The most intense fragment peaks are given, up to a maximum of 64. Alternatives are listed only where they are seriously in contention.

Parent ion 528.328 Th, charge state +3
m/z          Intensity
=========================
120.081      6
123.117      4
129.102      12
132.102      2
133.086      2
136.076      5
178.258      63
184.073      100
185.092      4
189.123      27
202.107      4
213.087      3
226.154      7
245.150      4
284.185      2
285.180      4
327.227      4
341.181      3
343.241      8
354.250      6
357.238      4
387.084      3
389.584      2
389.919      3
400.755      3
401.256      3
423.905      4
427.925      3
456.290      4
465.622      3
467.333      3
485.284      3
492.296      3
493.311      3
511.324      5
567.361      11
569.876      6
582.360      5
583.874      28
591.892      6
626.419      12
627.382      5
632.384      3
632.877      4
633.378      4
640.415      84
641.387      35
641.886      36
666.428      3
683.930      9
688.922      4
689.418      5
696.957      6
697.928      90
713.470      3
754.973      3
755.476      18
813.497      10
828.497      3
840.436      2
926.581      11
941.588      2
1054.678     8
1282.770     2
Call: DPKKLFVPRTVIIG [probable]
Mods: none
Intensity explained: 49%
Backbone bonds with an ion: 6 of 13
Protein: Glycogen phosphorylase, liver form (PYGL, P06737)
Protein positions: 594-607
Species: Homo sapiens
Neutral mass: 1581.962 Da
Order not shown by the fragments: D1-P2, K4-L5, F6-V7, P8-V11, I13-G14
Marked peaks:
120.081  F immonium
185.092  a2
189.123  y2
213.087  b2
226.154  internal PK
341.181  b3
354.250  internal PKK
467.333  internal PKKL
567.361  internal PRTVI
582.360  b5
632.384  b11-H2O^2+
632.877  b11-NH3^2+
633.378  b11-NH3^2+ iso1
640.415  y6-H2O
641.387  b11^2+
641.886  b11^2+ iso1
688.922  b12-H2O^2+
689.418  b12-NH3^2+
697.928  b12^2+
713.470  internal PKKLFV
755.476  y7
828.497  b7

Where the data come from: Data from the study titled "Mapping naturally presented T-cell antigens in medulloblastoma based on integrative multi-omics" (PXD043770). The biological material was derived from Homo sapiens. Which protease was used? None; the peptides were measured undigested. The instrument was Orbitrap Fusion Lumos, and the fragmentation method was HCD.